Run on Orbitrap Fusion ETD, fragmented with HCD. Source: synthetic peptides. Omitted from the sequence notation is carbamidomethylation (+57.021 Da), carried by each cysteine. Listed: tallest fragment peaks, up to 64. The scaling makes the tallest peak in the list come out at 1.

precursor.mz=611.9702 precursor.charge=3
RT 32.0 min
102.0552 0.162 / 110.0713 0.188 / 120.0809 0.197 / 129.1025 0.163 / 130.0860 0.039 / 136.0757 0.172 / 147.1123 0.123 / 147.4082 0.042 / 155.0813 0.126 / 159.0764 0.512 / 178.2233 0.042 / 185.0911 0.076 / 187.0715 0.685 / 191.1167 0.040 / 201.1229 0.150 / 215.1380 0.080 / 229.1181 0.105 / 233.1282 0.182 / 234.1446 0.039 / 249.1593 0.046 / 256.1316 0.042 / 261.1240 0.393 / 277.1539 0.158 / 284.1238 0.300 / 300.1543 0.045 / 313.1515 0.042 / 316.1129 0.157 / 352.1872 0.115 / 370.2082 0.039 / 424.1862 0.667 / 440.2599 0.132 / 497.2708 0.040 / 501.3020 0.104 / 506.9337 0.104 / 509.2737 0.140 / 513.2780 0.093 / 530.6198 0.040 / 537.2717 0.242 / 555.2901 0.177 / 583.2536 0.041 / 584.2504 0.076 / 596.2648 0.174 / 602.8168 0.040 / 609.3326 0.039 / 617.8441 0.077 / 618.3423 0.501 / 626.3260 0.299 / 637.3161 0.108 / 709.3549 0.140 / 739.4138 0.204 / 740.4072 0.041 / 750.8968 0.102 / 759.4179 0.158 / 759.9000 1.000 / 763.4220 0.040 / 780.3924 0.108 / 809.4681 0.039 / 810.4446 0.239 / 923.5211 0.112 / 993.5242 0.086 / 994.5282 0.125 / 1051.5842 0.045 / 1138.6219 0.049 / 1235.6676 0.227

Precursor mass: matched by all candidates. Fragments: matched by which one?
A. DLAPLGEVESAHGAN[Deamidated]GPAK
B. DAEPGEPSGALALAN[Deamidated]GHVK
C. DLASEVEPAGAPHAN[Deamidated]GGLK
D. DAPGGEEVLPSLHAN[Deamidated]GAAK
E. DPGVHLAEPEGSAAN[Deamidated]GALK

B, namely DAEPGEPSGALALAN[Deamidated]GHVK. b and y ions with a match: 3 for A, 15 for B, 5 for C, 3 for D and 1 for E.

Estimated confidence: 99%
Peak annotations: y1 147.1123, y4 440.2599, y5 555.2901, y6 626.3260, y7 739.4138, y7^2 370.2082, y8 810.4446, y9 923.5211, y11 1051.5842, y12 1138.6219, y13 1235.6676, y13^2 618.3423, y16^2 759.9000, y16^3 506.9337, b2 187.0715, b3 316.1129, y1-18 129.1025, y1-17 130.0860, y13-18^2 609.3326, y16-18^2 750.8968, a2 159.0764, int PG 155.0813, int PS 185.0911, int EPG 284.1238, int LAN[Deamidated] 300.1543, int PSGA 313.1515, int PSGALA 497.2708, Imm-E 102.0552, Imm-H 110.0713, y7 isotope 740.4072